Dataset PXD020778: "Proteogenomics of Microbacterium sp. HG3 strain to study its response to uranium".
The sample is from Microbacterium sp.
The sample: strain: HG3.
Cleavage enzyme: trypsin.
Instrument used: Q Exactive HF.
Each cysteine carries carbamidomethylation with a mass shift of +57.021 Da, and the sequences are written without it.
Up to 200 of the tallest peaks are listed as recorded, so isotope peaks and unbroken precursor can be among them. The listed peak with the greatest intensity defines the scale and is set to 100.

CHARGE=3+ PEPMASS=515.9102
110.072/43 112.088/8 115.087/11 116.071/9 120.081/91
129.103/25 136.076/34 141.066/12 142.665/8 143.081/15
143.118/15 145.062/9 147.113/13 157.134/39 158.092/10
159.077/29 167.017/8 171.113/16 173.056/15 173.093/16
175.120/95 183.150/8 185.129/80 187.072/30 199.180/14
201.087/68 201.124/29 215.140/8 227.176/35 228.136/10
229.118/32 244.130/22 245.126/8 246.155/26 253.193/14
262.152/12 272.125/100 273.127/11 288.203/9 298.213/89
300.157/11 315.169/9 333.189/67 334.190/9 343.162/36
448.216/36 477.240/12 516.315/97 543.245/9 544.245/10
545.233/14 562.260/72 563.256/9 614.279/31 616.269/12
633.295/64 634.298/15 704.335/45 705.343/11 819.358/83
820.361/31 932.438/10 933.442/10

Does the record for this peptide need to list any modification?
Yes, list deamidation on N1.

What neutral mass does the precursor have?
It is 1544.709 Da, since (m/z − 1.00728) × 3 gives that value.

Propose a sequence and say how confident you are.
N(+0.98)GVAEAAIDAANDASR
Est. probability: 98%

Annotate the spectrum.
- y1+, 175.120
- y2+, 262.152
- y3+, 333.189
- y4+, 448.216
- y5+, 562.260
- y6+, 633.295
- y7+, 704.335
- y8+, 819.358
- y9+, 932.438
- b2+, 173.056
- b3+, 272.125
- b4+, 343.162
- b6+, 543.245
- b7+, 614.279
- y1-NH3+, 158.092
- y2-NH3+, 245.126
- y5-H2O+, 544.245
- y5-NH3+, 545.233
- y6-NH3+, 616.269
- a2+, 145.062
- a3+, 244.130
- a4+, 315.169
- int(AA-CO), 115.087
- int(AS-H2O), 141.066
- int(AA), 143.081
- int(VA-CO), 143.118
- int(AI-CO), 157.134
- int(AS), 159.077
- int(VA), 171.113
- int(AE-CO), 173.093
- int(AI), 185.129
- int(DA), 187.072
- int(AE), 201.087
- int(ID-CO), 201.124
- int(GVA), 228.136
- int(ID), 229.118
- int(VAE), 300.157
- imm R-NH3, 112.088
- b3+ iso1, 273.127
- y3+ iso1, 334.190
- y6+ iso1, 634.298
- y7+ iso1, 705.343
- y8+ iso1, 820.361
- y9+ iso1, 933.442

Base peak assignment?
The signal at m/z 272.125 is annotated b3+: the first 3 residues (NGV), charge 1+.

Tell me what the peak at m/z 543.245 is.
Ion b6+ is the peak at m/z 543.245: the first 6 residues (NGVAEA), charge 1+.